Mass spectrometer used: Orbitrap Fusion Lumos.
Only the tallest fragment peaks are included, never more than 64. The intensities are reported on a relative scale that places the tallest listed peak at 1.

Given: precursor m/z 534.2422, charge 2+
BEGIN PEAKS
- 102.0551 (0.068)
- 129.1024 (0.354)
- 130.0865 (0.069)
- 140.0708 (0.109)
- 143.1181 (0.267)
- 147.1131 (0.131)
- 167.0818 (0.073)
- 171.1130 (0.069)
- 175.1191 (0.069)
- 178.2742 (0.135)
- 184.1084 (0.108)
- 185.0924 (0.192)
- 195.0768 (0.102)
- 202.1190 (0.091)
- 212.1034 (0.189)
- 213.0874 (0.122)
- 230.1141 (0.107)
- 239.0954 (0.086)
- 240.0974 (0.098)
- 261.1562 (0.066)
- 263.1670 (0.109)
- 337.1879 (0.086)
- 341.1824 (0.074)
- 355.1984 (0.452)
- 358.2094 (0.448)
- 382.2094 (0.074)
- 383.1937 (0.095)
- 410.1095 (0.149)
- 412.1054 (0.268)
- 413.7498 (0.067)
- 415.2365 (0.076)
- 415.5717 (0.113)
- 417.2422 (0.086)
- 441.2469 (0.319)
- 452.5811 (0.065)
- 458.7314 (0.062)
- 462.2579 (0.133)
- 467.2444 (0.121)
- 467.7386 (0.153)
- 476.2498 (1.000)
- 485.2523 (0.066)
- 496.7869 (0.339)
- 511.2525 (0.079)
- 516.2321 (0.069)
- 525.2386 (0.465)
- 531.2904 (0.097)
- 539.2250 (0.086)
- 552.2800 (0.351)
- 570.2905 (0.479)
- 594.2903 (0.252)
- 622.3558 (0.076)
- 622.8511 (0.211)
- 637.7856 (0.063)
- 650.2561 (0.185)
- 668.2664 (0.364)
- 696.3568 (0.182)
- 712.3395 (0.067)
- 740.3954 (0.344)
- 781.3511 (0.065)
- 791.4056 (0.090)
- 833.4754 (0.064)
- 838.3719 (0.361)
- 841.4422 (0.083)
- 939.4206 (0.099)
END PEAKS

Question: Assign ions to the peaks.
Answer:
y(1) +K 147.1131
y(2) +N 261.1562
y(3) +P 358.2094
y(4) +T[+79.9663] 539.2250
y(5) +E 668.2664
y(6) +I 781.3511
y(7) +G 838.3719
y(8) +T 939.4206
b(2) +QT 230.1141
y(1)-H2O 129.1024
y(1)-NH3 130.0865
y(3)-NH3 341.1824
y(4)-H3PO4 441.2469
y(5)-H3PO4 570.2905
y(5)-H2O 650.2561
y(7)-H3PO4 740.3954
y(8)-H3PO4 841.4422
b(2)-H2O 212.1034
b(2)-NH3 213.0874
b(4)-H2O 382.2094
b(4)-NH3 383.1937
b(5)-H2O 511.2525
a(2) 202.1190
p-H3PO4^2 485.2523
p-H2O^2 525.2386
int. GI-CO 143.1181
int. GI 171.1130
immonium E 102.0551

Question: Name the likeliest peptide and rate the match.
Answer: QTGIET[+79.9663]PNK
Reliability: almost certain, 99%

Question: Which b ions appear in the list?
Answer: b2.